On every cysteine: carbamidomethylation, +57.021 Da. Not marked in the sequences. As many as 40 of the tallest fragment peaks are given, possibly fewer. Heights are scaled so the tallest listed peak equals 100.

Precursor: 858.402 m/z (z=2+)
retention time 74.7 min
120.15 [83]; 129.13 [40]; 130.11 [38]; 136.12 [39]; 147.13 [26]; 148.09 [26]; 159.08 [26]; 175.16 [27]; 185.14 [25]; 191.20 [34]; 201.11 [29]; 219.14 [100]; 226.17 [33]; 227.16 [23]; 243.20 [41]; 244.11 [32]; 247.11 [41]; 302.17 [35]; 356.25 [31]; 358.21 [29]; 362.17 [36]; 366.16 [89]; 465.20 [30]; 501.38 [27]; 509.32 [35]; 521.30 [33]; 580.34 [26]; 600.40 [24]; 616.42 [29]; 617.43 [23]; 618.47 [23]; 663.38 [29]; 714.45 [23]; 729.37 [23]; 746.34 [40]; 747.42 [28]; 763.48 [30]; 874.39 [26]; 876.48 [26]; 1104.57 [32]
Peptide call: GSVNYNQLIDFVM(ox)AE
Confidence: 99%
Lower-ranked matches: n/a
Modified residues: oxidation on M13
Formula: C75H114N18O26S
Intensity explained: 45%
Backbone bonds with an ion: 9 of 14
Organism: Exaiptasia diaphana
Order taken from the database: G1-N4, N6-Q7, I9-D10
Explained peaks: y1 at 148.09 | y2 at 219.14 | y3 at 366.16 | y4 at 465.20 | b4 at 358.21 | b5 at 521.30 | b7 at 763.48 | b8 at 876.48 | b10 at 1104.57 | y2-H2O at 201.11 | b3-H2O at 226.17 | b7-NH3 at 746.34 | Imm-F at 120.15 | Imm-Y at 136.12

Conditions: The analysed material came from Exaiptasia diaphana. Experimental condition: material: host tissue fraction (symbionts removed). Enzyme used for proteolysis: trypsin. Acquisition details: instrument Orbitrap Fusion Lumos, fragmentation HCD. MS2 resolution: low (0.5 m/z tolerance).